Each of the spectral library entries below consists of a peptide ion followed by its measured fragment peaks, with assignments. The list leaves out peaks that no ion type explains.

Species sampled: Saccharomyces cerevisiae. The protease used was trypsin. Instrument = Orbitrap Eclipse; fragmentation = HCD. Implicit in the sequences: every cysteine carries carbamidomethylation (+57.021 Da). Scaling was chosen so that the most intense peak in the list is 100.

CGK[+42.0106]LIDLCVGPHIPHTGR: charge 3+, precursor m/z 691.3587
[
(175.12,17) (y1)
(388.17,80) (b3)
(501.25,19) (b4)
(567.30,100) (y5)
(615.81,12) (y11^2)
(672.36,24) (y12^2)
(680.39,15) (y6)
(729.87,28) (y13^2)
(730.37,31) (y13^2 13C)
(786.41,37) (y14^2)
(842.95,29) (y15^2)
(914.50,19) (y8)
(971.52,34) (y9)
(1070.59,13) (y10)
]
Confidence: secure, 98%

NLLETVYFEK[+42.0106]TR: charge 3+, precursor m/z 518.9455
[
(136.08,76) (immonium Y)
(175.12,21) (y1)
(200.14,35) (a2)
(228.14,17) (b2)
(243.13,11) (LE internal)
(276.17,14) (y2)
(341.22,15) (b3)
(361.70,11) (y5^2)
(446.27,42) (y3)
(470.26,10) (b4)
(553.30,14) (b5-H2O)
(571.31,10) (b5)
(575.32,86) (y4)
(652.37,12) (b6-H2O)
(722.38,100) (y5)
(885.45,60) (y6)
]
Confidence: secure, 99%

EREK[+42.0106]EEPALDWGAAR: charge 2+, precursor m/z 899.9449
[
(175.12,22) (y1)
(229.13,6) (y2-NH3)
(560.29,100) (y5)
(675.32,8) (y6)
(835.42,20) (y14^2)
(835.92,26) (y14^2 13C)
(843.39,14) (b6)
(890.93,72) (prec-H2O^2)
(956.50,33) (y9)
(1085.53,11) (y10)
(1221.58,13) (b10-H2O)
(1239.59,81) (b10)
]
Confidence: secure, 99%

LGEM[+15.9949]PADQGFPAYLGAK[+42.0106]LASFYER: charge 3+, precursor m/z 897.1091
[
(169.10,9) (PA internal)
(175.12,14) (y1)
(242.15,6) (AK[+42.0106] internal)
(299.17,18) (GAK[+42.0106] internal)
(300.16,5) (b3)
(304.16,12) (y2)
(332.16,15) (PAY internal)
(334.11,6) (GEM[+15.9949] internal)
(412.18,5) (PADQ internal)
(412.26,7) (LGAK[+42.0106] internal)
(447.19,14) (b4)
(467.23,17) (y3)
(614.29,18) (y4)
(616.28,10) (PADQGF internal)
(701.33,54) (y5)
(730.31,7) (b7)
(772.36,90) (y6)
(858.37,7) (b8)
(885.45,77) (y7)
(915.39,16) (b9)
(998.46,10) (b10-CH4SO)
(1044.45,8) (b10-H2O)
(1045.45,8) (b10-H2O 13C)
(1055.56,34) (y8)
(1062.46,50) (b10)
(1126.59,20) (y9)
(1183.61,100) (y10)
(1230.55,31) (b12)
(1296.70,26) (y11)
(1393.61,13) (b13)
(1459.77,10) (y12)
(1506.70,6) (b14)
(1627.86,10) (y14)
(1634.76,6) (b16)
]
Confidence: secure, 99%

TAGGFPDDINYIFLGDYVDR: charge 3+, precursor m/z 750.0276
[
(175.12,24) (y1)
(328.11,12) (PDD internal)
(406.21,7) (a5)
(416.19,11) (b5-H2O)
(434.20,11) (b5)
(552.28,38) (y4)
(555.24,11) (PDDIN internal)
(667.30,11) (y5)
(718.31,11) (PDDINY internal)
(724.33,100) (y6)
(761.31,7) (b8)
(837.41,38) (y7)
(874.39,10) (b9)
(970.43,7) (b10-H2O)
(971.42,7) (b10-NH3)
(984.48,97) (y8)
(988.44,27) (b10)
(1097.56,18) (y9)
(1151.50,16) (b11)
(1264.59,7) (b12)
]
Confidence: secure, 99%

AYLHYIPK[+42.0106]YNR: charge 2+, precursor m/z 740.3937
[
(126.09,2) (immonium K(ac)-NH3)
(136.08,6) (immonium Y)
(175.12,5) (y1)
(207.11,16) (a2)
(223.16,6) (LH-CO internal)
(235.11,18) (b2)
(251.15,12) (LH internal)
(268.17,3) (PK[+42.0106] internal)
(273.14,8) (HY-CO internal)
(301.13,14) (HY internal)
(348.19,3) (b3)
(414.21,19) (YLH internal)
(452.23,2) (y3)
(457.26,14) (a4)
(485.25,25) (b4)
(527.30,3) (LHYI internal)
(566.80,39) (y8^2)
(620.32,12) (a5)
(623.34,7) (y9^2)
(648.32,25) (b5)
(702.36,8) (y5-NH3)
(704.87,2) (y10^2)
(719.39,98) (y5)
(733.41,3) (a6)
(761.40,13) (b6)
(815.45,3) (y6-NH3)
(832.47,60) (y6)
(978.51,2) (y7-NH3)
(995.53,100) (y7)
(1132.59,36) (y8)
(1245.68,6) (y9)
]
Confidence: secure, 99%